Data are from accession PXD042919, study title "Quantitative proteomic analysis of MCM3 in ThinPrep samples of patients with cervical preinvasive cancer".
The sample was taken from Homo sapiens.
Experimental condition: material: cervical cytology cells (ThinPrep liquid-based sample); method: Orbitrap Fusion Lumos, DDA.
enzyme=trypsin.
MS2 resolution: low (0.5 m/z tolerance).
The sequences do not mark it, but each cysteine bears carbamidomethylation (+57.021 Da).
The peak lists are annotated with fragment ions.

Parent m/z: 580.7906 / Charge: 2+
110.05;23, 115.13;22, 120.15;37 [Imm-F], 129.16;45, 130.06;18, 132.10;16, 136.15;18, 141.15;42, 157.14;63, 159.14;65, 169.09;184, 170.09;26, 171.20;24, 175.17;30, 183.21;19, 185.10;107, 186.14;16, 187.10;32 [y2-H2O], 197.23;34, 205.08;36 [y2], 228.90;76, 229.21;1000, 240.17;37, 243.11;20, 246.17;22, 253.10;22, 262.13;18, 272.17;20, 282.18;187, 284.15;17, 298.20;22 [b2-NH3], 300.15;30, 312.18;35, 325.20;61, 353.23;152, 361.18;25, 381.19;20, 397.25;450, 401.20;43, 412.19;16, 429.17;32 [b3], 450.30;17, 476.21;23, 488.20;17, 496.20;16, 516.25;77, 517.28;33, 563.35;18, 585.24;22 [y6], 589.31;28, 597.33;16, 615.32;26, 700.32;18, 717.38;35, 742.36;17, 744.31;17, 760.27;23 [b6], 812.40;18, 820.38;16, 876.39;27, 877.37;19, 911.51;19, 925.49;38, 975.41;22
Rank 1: WKNFPSPVDA
P(correct): 85%
Lower-ranked matches: n/a
Modifications: none
Calculated mass: 1159.5662 Da
Mass error: +0.4 ppm
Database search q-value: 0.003
Organism: Homo sapiens
Measured neutral mass: 1159.567 Da